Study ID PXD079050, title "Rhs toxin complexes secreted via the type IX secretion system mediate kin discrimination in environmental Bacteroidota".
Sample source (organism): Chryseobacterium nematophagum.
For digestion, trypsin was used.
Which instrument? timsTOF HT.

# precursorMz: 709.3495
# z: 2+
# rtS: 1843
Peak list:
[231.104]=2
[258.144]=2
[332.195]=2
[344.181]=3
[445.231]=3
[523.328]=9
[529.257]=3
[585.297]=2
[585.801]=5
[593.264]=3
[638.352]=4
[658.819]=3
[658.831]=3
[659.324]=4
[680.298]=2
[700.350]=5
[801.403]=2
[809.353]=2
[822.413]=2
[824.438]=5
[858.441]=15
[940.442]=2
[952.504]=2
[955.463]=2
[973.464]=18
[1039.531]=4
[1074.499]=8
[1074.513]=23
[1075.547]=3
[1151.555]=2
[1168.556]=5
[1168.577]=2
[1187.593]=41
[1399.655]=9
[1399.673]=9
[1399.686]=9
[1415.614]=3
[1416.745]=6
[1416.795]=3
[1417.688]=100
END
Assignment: TELTDGYN[+0.9840]KFTK
Match confidence: 0.98
Calculated mass: 1416.6773 Da | Mass error: +5.1 ppm | Explained intensity: 70% | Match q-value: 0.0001 | Stretches of unproven order: K9-K12
Fragment annotation: y4 at 523.328, y5 at 638.352, y6 at 801.403, y7 at 858.441, y8 at 973.464, y9 at 1074.513, y10 at 1187.593, y11²⁺ at 658.819, b3 at 344.181, b4 at 445.231, y8-H2O at 955.463, y10-H2O²⁺ at 585.297, p-H2O²⁺ at 700.350, p at 1417.688, y11²⁺ iso1 at 659.324